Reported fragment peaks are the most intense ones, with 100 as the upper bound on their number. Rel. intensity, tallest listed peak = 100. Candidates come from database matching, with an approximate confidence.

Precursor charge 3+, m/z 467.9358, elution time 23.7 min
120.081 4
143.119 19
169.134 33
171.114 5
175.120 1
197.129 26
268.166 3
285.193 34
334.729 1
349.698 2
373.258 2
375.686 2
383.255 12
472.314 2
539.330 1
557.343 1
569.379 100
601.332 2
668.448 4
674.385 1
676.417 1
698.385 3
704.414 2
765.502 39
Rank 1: RVTVTFPESLPR
Confidence in the match: 90%
Formula: C63H104N18O18
Calculated mass: 1400.7776 Da
Error: +5.7 ppm
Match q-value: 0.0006
From protein: UDP-N-acetylglucosamine--N-acetylmuramyl-(pentapeptide) pyrophosphoryl-undecaprenol N-acetylglucosamine transferase (murG, A0A8S0W573)
Protein's organism: Acididesulfobacillus acetoxydans
Observed mass: 1400.786 Da
Peak annotations:
120.081 → b2-17(2+)
175.120 → y1
349.698 → y6(2+)
539.330 → b5-18
557.343 → b5
601.332 → y5
676.417 → a6
698.385 → y6
704.414 → b6
Probably co-isolated: GIPVPVVVR, 2+, precursor 468.31. Ions: b2 171.114, b3 268.166, y3 373.258, y5 569.379, y6 668.448, y7 765.502

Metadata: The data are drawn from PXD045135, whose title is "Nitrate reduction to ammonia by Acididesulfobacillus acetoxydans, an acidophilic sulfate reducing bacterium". Sampled organism(s): Acididesulfobacillus acetoxydans. The protein sample was treated with trypsin for digestion. Fragmentation: HCD; instrument: Orbitrap Exploris 480.